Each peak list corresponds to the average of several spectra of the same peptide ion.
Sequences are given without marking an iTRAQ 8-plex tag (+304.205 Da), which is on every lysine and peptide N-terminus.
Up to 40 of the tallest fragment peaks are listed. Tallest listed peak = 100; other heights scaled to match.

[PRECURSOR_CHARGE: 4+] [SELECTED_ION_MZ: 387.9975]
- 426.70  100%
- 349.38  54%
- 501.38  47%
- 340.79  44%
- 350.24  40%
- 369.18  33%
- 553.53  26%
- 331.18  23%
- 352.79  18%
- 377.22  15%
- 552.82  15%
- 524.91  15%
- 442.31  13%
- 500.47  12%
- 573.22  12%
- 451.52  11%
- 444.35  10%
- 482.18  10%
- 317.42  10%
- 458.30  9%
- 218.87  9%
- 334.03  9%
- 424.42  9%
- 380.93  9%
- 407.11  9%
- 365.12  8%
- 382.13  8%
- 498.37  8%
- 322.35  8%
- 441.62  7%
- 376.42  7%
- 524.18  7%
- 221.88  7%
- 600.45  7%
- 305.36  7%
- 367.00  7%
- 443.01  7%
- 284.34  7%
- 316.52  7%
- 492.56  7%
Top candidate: DKPVGLGVR
Probability correct: 0.99
PTMs: only the fixed ones
Explained intensity: 42%
Bond coverage: 5 of 8
Protein: Peroxiredoxin-2E, chloroplastic (PRXIIE, Q949U7)
Protein's organism: Arabidopsis thaliana
Identified fragments:
ion	m/z
y3+	331.18
y4+	444.35
y5+	501.38
y6+	600.45
y7++	349.38
b2++	426.70
b4++	524.91
b5++	553.53

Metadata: The biological source of the sample is Arabidopsis thaliana. Fragmentation | CID. MS2 resolution: low (0.5 m/z tolerance).